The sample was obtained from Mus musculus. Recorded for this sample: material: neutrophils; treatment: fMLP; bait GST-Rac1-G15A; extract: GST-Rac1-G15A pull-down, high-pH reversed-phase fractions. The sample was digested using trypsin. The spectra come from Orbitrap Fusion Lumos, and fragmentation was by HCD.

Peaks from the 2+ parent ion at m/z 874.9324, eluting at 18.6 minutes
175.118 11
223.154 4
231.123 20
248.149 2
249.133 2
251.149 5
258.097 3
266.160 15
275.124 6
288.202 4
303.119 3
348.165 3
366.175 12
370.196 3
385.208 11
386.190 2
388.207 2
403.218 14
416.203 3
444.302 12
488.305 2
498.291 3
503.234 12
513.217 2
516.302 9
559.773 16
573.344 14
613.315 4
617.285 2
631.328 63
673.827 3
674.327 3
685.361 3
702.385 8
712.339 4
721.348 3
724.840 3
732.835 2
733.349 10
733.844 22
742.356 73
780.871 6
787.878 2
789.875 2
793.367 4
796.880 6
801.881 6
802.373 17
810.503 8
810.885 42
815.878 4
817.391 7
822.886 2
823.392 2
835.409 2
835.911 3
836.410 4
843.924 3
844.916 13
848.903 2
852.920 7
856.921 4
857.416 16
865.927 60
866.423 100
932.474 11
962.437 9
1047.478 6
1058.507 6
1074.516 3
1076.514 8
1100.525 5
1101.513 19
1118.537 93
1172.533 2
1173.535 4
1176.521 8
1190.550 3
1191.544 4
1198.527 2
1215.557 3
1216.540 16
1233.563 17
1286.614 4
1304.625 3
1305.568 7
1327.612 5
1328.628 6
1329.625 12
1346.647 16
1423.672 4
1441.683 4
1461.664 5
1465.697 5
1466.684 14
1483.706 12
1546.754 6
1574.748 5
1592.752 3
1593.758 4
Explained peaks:
175.118 y1
223.154 internal-HL-CO
248.149 b2-H2O
249.133 b2-NH3
251.149 internal-HL
266.160 b2
275.124 internal-HH
288.202 y2
366.175 internal-HLD
385.208 b3-H2O
386.190 b3-NH3
388.207 internal-HHL
403.218 b3
444.302 y3
488.305 a4
498.291 b4-H2O
503.234 internal-HHLD
516.302 b4
559.773 y9++
573.344 y4
613.315 b5-H2O
617.285 y10++
631.328 b5
673.827 y11++
674.327 y11++ isotope
685.361 y5-NH3
702.385 y5
733.349 y12-H2O++
733.844 y12-NH3++
742.356 y12++
787.878 b13++
801.881 y13-H2O++
802.373 y13-NH3++
810.885 y13++
817.391 b7
865.927 prec-H2O++
866.423 prec-NH3++
932.474 y7
1047.478 b9
1100.525 y9-H2O
1101.513 y9-NH3
1118.537 y9
1176.521 b10
1215.557 y10-H2O
1216.540 y10-NH3
1233.563 y10
1305.568 b11
1328.628 y11-H2O
1329.625 y11-NH3
1346.647 y11
1461.664 b12
1465.697 y12-H2O
1466.684 y12-NH3
1483.706 y12
1546.754 a13
1574.748 b13
ID: KHHLDGETEEERIR
P(correct): 0.99
Molecular formula: C72H117N25O26
Calculated monoisotopic mass: 1747.8602 Da
Precursor error: -5.7 ppm
Species: Mus musculus
Order not fixed by the main ion series: G6-E7, T8-E9